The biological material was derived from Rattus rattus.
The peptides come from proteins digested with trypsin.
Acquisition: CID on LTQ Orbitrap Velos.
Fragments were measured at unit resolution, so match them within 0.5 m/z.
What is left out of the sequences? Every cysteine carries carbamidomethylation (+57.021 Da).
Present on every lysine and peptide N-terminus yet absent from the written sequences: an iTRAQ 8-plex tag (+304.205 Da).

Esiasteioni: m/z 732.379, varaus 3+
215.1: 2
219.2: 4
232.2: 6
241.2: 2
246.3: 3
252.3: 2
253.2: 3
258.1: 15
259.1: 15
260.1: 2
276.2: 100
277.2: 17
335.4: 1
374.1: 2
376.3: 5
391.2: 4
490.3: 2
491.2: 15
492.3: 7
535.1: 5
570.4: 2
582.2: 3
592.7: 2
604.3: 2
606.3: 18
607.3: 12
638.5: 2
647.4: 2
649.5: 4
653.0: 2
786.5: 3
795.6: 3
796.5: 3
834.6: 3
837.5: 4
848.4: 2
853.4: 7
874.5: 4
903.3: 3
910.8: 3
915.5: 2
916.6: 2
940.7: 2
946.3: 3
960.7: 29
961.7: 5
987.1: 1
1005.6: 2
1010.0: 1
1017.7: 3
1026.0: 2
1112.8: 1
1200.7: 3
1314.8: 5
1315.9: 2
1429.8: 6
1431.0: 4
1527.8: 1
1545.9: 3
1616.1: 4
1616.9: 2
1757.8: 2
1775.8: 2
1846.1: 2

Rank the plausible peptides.
ADDNATIRVTNLSEDTR (prob. 0.99)

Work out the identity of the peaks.
258.1 = y(2)-H2O, 259.1 = y(2)-NH3, 276.2 = y(2), 376.3 = b(1), 391.2 = y(3), 491.2 = b(2), 606.3 = b(3), 874.5 = b(6)-H2O, 903.3 = b(14)(2+), 960.7 = b(15)(2+), 1005.6 = b(7)

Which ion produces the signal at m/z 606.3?
It is b(3) at m/z 606.3: the first 3 residues (ADD), charge 1+.

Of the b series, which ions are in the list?
b1, b2, b3, b7, b14 and b15.

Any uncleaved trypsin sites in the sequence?
1; cleavage was missed after R8.